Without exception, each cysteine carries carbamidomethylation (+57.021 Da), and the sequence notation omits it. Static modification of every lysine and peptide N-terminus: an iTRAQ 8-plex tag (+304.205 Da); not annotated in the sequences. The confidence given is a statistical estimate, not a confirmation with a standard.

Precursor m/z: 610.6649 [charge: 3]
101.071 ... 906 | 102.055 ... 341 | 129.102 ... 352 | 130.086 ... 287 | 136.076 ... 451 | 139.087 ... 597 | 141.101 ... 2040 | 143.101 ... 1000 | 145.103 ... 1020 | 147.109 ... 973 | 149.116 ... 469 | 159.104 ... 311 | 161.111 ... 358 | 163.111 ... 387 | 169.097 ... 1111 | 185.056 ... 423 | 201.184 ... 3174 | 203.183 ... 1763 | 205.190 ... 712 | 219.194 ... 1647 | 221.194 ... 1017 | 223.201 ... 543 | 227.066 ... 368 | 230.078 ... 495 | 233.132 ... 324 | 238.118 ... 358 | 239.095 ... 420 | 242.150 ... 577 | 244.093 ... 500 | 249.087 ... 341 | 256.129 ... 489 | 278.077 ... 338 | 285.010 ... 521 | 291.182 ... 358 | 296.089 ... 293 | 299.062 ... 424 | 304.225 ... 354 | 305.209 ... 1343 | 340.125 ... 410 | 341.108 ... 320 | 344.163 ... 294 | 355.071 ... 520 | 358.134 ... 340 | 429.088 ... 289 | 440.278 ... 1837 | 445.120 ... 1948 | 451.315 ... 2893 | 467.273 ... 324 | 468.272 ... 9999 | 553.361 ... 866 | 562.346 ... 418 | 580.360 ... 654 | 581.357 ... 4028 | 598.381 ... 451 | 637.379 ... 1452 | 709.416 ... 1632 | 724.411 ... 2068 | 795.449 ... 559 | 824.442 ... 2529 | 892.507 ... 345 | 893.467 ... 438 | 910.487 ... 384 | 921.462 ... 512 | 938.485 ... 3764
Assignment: YLQDNPASGEK (confidence 99%)
Monoisotopic mass: 1828.9781 Da | Explained intensity: 64% | Cleavages seen: 10 of 10 | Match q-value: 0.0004 | Residues whose order the peaks leave open: none
What each peak is:
| m/z | ion |
|---|---|
| 468.272 | b1 |
| 581.357 | b2 |
| 938.485 | b5 |
| 451.315 | y1 |
| 824.442 | b4 |
| 724.411 | y4 |
| 141.101 | internal-PA-CO |
| 440.278 | a1 |
| 709.416 | b3 |
| 637.379 | y3 |
| 305.209 | tag ion |
| 169.097 | internal-PA |
| 101.071 | Imm-Q |
| 553.361 | a2 |
| 580.360 | y2 |
| 242.150 | internal-LQ |
| 795.449 | y5 |
| 921.462 | b5-NH3 |
| 244.093 | internal-QD |
| 230.078 | internal-DN |
| 256.129 | internal-PAS |
| 136.076 | Imm-Y |
| 562.346 | y2-H2O |
| 910.487 | a5 |
| 238.118 | internal-PAS-H2O |
| 892.507 | y6 |
| 102.055 | Imm-E |
| 358.134 | internal-QDN |

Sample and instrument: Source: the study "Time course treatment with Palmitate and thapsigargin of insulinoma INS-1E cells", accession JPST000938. The biological material was derived from Rattus rattus. Sample details: material: INS-1E insulinoma cells; strain: INS-1E. Proteolysis was carried out with trypsin. These are HCD spectra acquired on LTQ Orbitrap Velos.